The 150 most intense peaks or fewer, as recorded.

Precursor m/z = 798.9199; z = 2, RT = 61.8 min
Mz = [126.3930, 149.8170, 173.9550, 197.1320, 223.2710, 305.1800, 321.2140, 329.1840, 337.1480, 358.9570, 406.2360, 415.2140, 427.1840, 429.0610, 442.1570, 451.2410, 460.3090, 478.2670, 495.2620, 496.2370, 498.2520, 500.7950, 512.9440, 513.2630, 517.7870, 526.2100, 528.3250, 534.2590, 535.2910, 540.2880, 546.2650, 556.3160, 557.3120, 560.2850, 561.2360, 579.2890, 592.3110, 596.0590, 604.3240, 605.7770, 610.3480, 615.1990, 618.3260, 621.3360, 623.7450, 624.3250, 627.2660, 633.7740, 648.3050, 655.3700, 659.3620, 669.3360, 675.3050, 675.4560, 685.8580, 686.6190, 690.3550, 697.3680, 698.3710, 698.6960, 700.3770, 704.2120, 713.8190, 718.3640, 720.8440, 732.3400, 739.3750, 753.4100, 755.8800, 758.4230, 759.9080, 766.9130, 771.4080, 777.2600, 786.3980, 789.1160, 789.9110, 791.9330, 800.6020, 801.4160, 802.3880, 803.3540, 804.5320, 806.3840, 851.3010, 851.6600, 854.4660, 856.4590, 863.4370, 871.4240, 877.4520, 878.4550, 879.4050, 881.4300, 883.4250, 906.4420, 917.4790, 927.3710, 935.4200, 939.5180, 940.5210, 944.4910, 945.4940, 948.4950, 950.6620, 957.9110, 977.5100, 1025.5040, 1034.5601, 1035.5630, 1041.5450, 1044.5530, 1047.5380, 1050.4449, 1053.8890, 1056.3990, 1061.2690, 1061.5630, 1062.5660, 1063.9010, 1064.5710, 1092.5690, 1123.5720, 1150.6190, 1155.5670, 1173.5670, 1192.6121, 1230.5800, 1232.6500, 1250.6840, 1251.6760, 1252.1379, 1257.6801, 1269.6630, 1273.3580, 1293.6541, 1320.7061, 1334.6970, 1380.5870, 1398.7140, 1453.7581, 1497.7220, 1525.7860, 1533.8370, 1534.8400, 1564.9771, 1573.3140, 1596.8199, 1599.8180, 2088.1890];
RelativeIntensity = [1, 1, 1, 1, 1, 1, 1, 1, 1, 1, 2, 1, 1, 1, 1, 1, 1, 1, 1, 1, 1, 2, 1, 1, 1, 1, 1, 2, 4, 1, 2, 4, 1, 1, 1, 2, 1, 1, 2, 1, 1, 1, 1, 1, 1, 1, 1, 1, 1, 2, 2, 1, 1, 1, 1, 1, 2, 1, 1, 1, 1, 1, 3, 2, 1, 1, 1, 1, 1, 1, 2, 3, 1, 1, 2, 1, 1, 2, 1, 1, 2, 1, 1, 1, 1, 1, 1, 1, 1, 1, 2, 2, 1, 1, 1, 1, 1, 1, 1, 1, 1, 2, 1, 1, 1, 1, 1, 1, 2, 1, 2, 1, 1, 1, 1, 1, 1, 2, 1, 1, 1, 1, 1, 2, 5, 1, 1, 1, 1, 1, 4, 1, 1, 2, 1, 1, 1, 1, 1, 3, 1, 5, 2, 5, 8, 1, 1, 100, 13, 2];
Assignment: AKELNVM[Oxidation]FIETSAK, good, 90%
Modifications: oxidation on M7
Chemical formula: C70H117N17O23S
Monoisotopic mass: 1595.8229 Da
Error: +1.5 ppm
Matched intensity: 7%
Bond coverage: 8 of 13
From protein: Ras-related protein Rab-6A (RAB6A, P20340)
Protein positions: 145-158
Taxon: Homo sapiens
What each peak is: 305.1800 y3, 406.2360 y4, 1041.5450 y9, 1155.5670 y10, 1525.7860 y13, 329.1840 b3, 556.3160 b5, 655.3700 b6, 690.3550 b12 2+, 1044.5530 b9-H2O, 789.9110 precursor-H2O 2+

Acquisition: The sample is from Homo sapiens. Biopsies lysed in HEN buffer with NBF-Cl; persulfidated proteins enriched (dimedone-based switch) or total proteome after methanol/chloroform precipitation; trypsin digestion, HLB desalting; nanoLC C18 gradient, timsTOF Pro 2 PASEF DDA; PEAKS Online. Conditions of this sample: material: esophageal biopsy. The peptides come from proteins digested with trypsin. The instrument was timsTOF Pro 2.